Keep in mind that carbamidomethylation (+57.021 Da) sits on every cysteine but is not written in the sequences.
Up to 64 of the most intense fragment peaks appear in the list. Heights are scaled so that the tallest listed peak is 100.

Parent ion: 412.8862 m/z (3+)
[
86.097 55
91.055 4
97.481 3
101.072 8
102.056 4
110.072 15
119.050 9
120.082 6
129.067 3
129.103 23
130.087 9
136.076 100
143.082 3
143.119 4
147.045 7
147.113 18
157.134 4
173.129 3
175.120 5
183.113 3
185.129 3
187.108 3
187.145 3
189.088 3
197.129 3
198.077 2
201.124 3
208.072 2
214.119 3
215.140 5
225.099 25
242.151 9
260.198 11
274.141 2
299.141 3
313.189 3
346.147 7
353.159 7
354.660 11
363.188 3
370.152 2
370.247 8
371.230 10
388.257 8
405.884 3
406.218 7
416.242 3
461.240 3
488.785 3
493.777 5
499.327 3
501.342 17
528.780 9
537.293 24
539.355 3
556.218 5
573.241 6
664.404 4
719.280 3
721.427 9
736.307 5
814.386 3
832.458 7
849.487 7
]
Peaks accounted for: 147.113 y1; 260.198 y2; 388.257 y3; 501.342 y4; 664.404 y5; 721.427 y6; 849.487 y7; 493.777 y8++; 537.293 y9++; 573.241 b5; 736.307 b6; 129.103 y1-H2O; 130.087 y1-NH3; 370.247 y3-H2O; 371.230 y3-NH3; 832.458 y7-NH3; 528.780 y9-NH3++; 370.152 b3-H2O; 556.218 b5-NH3; 719.280 b6-NH3; 225.099 internal-SH; 242.151 internal-IQ; 353.159 internal-SHQ; 86.097 immonium L/I; 101.072 immonium Q; 110.072 immonium H; 136.076 immonium Y
Interpretation: YSHQGYIQIK
Confidence: 99%
PTMs: none
Molecular formula: C57H85N15O16
Stretches of unproven order: none

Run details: Digest: trypsin. Instrument and fragmentation method: Q Exactive, HCD.